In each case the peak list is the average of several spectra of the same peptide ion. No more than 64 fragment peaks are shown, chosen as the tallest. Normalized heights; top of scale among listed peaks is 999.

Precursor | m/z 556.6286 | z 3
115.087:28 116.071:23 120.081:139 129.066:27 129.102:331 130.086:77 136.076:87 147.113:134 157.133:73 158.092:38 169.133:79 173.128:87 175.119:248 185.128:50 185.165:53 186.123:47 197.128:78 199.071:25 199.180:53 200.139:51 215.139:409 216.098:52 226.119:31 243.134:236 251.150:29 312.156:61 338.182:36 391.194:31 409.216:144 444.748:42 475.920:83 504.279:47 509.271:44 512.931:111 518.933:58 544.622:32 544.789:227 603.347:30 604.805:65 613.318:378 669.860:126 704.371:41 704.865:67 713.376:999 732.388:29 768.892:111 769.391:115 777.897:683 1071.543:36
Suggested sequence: IESLHAEREVLSER
Est. probability: 0.99
Lower-ranked matches: -
Explained intensity: 73%
Protein match: Chromosome partition protein MukB (mukB, P22523)
Organism: Escherichia coli
Residues the ladder does not order: S12-E13
Peak annotations:
y1-NH3 158.092
y1 175.119
a2 215.139
b2 243.134
int(LH) 251.150
b3-H2O 312.156
int(SLH) 338.182
y3 391.194
int(SLHA) 409.216
y7^2 444.748
y12^3 475.920
y4 504.279
y8^2 509.271
y13^3 518.933
y9^2 544.789
y5 603.347
y10-NH3^2 604.805
y10^2 613.318
y11^2 669.860
y12-H2O^2 704.371
y12-NH3^2 704.865
y12^2 713.376
y6 732.388
y13-H2O^2 768.892
y13-NH3^2 769.391
y13^2 777.897
y9-NH3 1071.543

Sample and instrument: Species of origin: Escherichia coli. Ion dissociation was performed by HCD.